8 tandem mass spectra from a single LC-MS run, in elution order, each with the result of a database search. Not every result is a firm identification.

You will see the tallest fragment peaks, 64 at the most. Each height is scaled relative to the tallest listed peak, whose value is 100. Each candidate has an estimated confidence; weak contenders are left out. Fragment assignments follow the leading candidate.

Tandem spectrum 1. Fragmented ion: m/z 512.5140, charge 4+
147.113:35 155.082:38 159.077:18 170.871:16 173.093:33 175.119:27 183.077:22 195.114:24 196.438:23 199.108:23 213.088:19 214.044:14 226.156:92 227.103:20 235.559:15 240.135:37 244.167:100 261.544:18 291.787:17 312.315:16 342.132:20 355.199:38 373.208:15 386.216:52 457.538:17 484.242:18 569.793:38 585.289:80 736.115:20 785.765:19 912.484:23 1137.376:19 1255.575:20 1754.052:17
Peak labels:
m/z 147.113: y1
m/z 244.167: y2
m/z 373.208: y3
m/z 585.289: y5
m/z 912.484: y8
m/z 569.793: y10(2+)
m/z 226.156: y2-H2O
m/z 355.199: y3-H2O
m/z 183.077: b2-H2O
m/z 173.093: a2
m/z 342.132: int. PDE
m/z 484.242: int. PKEE
Leading candidate: EAPKEEPKPEAQKPDEPK - 0.90
Precursor mass error: -0.0 ppm; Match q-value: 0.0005; Taxon: Sparus aurata; Observed mass: 2046.027 Da; Residues the ladder does not order: E1-K8, P9-E10, A11-K13, P14-D15

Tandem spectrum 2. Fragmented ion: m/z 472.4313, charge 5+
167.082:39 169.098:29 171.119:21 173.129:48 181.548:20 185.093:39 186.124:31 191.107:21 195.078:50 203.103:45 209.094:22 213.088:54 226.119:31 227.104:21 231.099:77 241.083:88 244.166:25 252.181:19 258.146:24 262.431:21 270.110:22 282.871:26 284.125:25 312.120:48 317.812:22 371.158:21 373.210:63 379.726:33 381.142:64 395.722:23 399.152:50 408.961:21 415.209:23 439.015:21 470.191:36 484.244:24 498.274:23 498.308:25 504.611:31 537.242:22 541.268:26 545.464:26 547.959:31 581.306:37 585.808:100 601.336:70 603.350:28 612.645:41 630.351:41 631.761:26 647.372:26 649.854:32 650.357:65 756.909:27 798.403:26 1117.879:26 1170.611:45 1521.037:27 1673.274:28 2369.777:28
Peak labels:
m/z 373.210: y3
m/z 630.351: y5
m/z 379.726: y6(2+)
m/z 1170.611: y10
m/z 585.808: y10(2+)
m/z 649.854: y11(2+)
m/z 504.611: y13(3+)
m/z 581.306: y15(3+)
m/z 258.146: y2-H2O
m/z 484.244: y4-H2O
m/z 241.083: b2-H2O
m/z 312.120: b3-H2O
m/z 399.152: b4-H2O
m/z 470.191: b5-H2O
m/z 231.099: a2
m/z 541.268: int. PAEDK
Leading candidate: EEASAETENVKPAEDKKEPEK - 0.90
Precursor mass error: -1.4 ppm; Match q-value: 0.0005; Taxon: Sparus aurata; Observed mass: 2357.120 Da; Residues the ladder does not order: E1-E6, T7-E8, N9-V10, P12-D15, K17-E18, P19-K21

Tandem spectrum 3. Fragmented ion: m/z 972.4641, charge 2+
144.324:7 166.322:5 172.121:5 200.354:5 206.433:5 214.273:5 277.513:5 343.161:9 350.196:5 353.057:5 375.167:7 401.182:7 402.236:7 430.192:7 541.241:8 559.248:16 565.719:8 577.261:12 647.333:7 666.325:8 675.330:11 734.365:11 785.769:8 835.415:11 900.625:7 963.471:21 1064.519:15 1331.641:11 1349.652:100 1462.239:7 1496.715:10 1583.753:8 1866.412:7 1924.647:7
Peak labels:
m/z 402.236: y4
m/z 647.333: y7
m/z 734.365: y8
m/z 835.415: y9
m/z 963.471: y11
m/z 1064.519: y12
m/z 1349.652: y15
m/z 675.330: y15(2+)
m/z 1496.715: y16
m/z 1583.753: y17
m/z 1331.641: y15-H2O
m/z 666.325: y15-H2O(2+)
m/z 343.161: b4-H2O
m/z 430.192: b5-H2O
m/z 577.261: b6-H2O
Leading candidate: TTSASFPSTTGATSGSTTGPK - 0.90
Precursor mass error: +0.9 ppm; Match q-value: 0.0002; Taxon: Sparus aurata; Observed mass: 1942.914 Da; Residues the ladder does not order: T1-A4, P7-T9, G11-A12, G15-T17, T18-K21

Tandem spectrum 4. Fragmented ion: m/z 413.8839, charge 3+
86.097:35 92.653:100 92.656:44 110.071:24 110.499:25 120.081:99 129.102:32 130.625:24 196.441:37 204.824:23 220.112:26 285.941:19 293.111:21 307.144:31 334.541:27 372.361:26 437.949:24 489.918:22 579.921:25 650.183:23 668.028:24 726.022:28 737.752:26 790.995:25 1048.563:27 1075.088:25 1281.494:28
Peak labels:
m/z 307.144: y2
m/z 129.102: b2(2+)
m/z 120.081: immonium F
Leading candidate: KKVGNVC[+57.0215]FC[+57.0215]K - 0.60
Observed mass: 1238.630 Da

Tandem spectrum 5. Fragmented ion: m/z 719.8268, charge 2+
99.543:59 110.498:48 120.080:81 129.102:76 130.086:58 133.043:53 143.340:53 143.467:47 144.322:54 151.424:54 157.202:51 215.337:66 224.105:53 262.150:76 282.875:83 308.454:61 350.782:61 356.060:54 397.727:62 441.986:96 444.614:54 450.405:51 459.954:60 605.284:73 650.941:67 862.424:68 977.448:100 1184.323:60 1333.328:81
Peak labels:
m/z 262.150: y2
m/z 605.284: y5
m/z 862.424: y8
m/z 977.448: y9
m/z 133.043: immonium C(cam)
Leading candidate: TSLC[+57.0215]DGTVLDDSR - 0.90
Precursor mass error: -1.1 ppm; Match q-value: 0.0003; Taxon: Sparus aurata; Observed mass: 1437.639 Da; Residues the ladder does not order: T1-C4, G6-V8, L9-D11, S12-R13

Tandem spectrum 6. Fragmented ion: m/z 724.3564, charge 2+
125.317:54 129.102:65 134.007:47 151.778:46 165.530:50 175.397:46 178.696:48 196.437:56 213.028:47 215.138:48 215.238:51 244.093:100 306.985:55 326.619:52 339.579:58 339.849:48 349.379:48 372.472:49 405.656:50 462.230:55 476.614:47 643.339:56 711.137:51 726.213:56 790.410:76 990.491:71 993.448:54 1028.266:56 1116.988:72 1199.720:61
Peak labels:
m/z 643.339: y5
m/z 790.410: y6
m/z 990.491: y8
m/z 244.093: b2
Leading candidate: ENITAEFPEEIR - 0.90
Precursor mass error: -0.6 ppm; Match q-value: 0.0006; Taxon: Sparus aurata; Observed mass: 1446.698 Da; Residues the ladder does not order: E1-N2, I3-T4, A5-E6, P8-R12

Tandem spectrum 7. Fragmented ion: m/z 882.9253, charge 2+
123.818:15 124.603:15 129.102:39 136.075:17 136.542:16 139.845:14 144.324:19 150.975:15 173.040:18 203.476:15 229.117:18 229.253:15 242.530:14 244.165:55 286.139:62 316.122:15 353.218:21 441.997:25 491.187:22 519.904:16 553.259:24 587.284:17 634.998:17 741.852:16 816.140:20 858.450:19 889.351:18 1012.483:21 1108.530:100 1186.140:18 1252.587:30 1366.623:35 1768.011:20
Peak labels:
m/z 244.165: y2
m/z 1108.530: y10
m/z 1252.587: y12
m/z 1366.623: y13
m/z 229.117: b2
m/z 286.139: b3
m/z 129.102: y1-H2O
m/z 553.259: b6-NH3
m/z 136.075: immonium Y
Leading candidate: LDGLNGSPSGYMESLPK - 0.90
Precursor mass error: -2.2 ppm; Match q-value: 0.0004; Taxon: Sparus aurata; Observed mass: 1763.836 Da; Residues the ladder does not order: L1-D2, G6-S7, P8-L15, P16-K17

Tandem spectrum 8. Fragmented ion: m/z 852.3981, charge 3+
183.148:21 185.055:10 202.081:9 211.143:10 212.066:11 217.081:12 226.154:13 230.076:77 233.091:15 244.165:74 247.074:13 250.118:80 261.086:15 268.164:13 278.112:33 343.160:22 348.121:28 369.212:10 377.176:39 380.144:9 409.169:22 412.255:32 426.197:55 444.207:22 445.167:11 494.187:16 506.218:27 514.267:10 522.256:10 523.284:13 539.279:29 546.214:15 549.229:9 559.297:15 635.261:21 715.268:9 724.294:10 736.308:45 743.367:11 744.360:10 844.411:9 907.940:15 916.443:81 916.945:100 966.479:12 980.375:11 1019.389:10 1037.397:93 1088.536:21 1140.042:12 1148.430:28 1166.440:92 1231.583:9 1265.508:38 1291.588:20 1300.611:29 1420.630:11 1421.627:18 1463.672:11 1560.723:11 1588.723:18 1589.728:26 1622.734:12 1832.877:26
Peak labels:
m/z 244.165: y2
m/z 412.255: y4
m/z 1088.536: y9
m/z 1300.611: y11
m/z 1463.672: y12
m/z 916.443: y16(2+)
m/z 278.112: b2
m/z 494.187: b4
m/z 724.294: b6
m/z 226.154: y2-H2O
m/z 523.284: y5-H2O
m/z 261.086: b2-NH3
m/z 250.118: a2
m/z 268.164: int. PLG
m/z 348.121: int. TDM
m/z 369.212: int. PLGT
m/z 380.144: int. YTD
m/z 916.945: y16(2+)+i
Leading candidate: NYTDMVPLGTYPDERFDEPAPK - 0.90
Precursor mass error: +1.5 ppm; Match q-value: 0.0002; Taxon: Sparus aurata; Observed mass: 2554.172 Da; Residues the ladder does not order: N1-Y2, T3-D4, M5-V6, P7-T10, P12-D13, E14-E18, P19-A20, P21-K22
Further peaks fit a co-eluting peptide: DNLTLWTSDNQVEGEDTEESRD (3+), giving b2 230.076, b3 343.160, y3 377.176, b4 444.207, y4 506.218, y5 635.261, y6 736.308, b6 743.367, b7 844.411, y8 980.375, y9 1037.397, y10 1166.440, y11 1265.508

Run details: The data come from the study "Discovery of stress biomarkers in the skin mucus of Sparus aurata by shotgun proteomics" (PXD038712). Source species: Sparus aurata. Sample conditions: material: skin mucus; treatment: hypoxia. Protein digestion was performed with trypsin. Source instrument: Q Exactive.